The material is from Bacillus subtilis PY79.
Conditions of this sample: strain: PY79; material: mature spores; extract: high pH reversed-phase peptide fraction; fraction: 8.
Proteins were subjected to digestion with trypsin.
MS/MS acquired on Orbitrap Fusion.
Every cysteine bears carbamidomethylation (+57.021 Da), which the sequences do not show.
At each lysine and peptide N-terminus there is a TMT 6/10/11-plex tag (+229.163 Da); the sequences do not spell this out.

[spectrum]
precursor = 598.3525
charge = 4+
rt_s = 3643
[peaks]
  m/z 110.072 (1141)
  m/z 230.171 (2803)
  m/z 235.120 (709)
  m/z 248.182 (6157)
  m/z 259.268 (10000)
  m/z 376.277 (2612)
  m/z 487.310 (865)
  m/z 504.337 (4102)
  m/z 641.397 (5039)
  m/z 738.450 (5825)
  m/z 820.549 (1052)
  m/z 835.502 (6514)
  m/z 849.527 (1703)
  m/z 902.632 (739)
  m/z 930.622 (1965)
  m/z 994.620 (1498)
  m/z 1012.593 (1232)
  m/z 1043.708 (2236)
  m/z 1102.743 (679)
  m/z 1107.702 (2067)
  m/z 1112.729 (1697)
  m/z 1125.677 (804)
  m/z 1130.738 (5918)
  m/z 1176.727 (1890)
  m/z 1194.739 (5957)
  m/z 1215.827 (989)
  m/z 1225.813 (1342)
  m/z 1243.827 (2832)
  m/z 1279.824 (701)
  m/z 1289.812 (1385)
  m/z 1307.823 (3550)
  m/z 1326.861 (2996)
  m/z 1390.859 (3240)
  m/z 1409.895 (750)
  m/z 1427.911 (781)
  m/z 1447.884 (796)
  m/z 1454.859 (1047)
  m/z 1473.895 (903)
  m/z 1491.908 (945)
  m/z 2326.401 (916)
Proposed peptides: {"KM[Oxidation]LFLSLM[Oxidation]TPPHQK": "99%"}
Calculated monoisotopic mass: 2389.3834 Da
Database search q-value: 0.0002
Organism: Bacillus subtilis
Precursor neutral mass: 2389.381 Da
Stretches of unproven order: K1-F4
Assigned peaks: 110.07 -> imm(H); 230.17 -> cleaved tag; 235.12 -> internal PH; 376.28 -> y1+; 487.31 -> y2-NH3+; 504.34 -> y2+; 641.40 -> y3+; 738.45 -> y4+; 835.50 -> y5+; 930.62 -> b4-CH4SO+; 994.62 -> b4+; 1043.71 -> b5-CH4SO+; 1107.70 -> b5+; 1130.74 -> b6-CH4SO+; 1176.73 -> b6-H2O+; 1194.74 -> b6+; 1243.83 -> b7-CH4SO+; 1279.82 -> a7+; 1289.81 -> b7-H2O+; 1307.82 -> b7+; 1390.86 -> b8-CH4SO+; 1454.86 -> b8+; 1491.91 -> b9-CH4SO+